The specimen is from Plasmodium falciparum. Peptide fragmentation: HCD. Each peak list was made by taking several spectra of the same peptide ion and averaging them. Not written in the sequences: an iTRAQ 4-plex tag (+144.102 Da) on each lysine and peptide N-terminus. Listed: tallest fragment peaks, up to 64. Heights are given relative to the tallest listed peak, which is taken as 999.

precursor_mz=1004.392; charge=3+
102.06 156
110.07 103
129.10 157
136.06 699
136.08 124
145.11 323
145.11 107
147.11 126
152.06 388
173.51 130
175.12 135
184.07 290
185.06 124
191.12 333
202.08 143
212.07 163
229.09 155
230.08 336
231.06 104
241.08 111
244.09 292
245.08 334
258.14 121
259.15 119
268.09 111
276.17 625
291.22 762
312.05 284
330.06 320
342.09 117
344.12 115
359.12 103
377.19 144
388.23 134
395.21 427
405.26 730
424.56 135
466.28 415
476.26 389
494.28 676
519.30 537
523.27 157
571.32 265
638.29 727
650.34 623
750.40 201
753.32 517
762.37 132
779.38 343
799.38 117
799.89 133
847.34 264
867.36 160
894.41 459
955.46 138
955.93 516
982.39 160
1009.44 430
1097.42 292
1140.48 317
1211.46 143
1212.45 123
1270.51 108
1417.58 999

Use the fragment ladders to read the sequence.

The precursor, m/z 1004.392 with charge state 3+, has neutral mass 3010.154 Da.

The y series goes from the C-terminus, and its starting value is water plus a proton (19.018):
y1 291.22: +272.20 = K(+144.10)
y2 405.26: +114.04 = N
y3 519.30: +114.04 = N
y4 650.34: +131.04 = M
y5 779.38: +129.04 = E
y6 894.41: +115.03 = D
y7 1009.44: +115.03 = D
y8 1140.48: +131.04 = M
What remains between the final y ion and the whole peptide (MH+)? 1870.68 = an unresolved gap

Stepping through the b ions from the N-terminus, beginning from a proton (1.007):
b1 259.15: +258.14 = N with the terminal +144.10
b3 523.27: +264.12 = possibly T + Y (order not shown)
b4 638.29: +115.02 = D
b5 753.32: +115.03 = D
b6 867.36: +114.04 = N
b7 982.39: +115.03 = D
b8 1097.42: +115.03 = D
b9 1211.46: +114.04 = N

Across the two ladders, b 1211.46 to the complement of y 1140.48: 660.23 = an unresolved gap

Together the steps give N(264.12 Da)DDNDDN(660.23 Da)MDDEMNNK, with each open stretch written as its mass.

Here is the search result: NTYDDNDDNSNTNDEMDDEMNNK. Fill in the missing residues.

264.12: TY, 264.111 by calculation
660.23: SNTNDE, 660.235 by calculation
The peptide's calculated mass is 3010.156 Da.

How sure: 99%
Peak annotations: {"imm E": 102.06, "imm Y": 136.08, "whole tag": 145.11, "b1": 259.15, "y1": 291.22, "int NDE": 359.12, "y2-NH3": 388.23, "y2": 405.26, "y3": 519.30, "b3": 523.27, "b4": 638.29, "y4": 650.34, "b5": 753.32, "y5": 779.38, "b6": 867.36, "y6": 894.41, "b7": 982.39, "y7": 1009.44, "b8": 1097.42, "y8": 1140.48, "b9": 1211.46, "b9 isotope": 1212.45}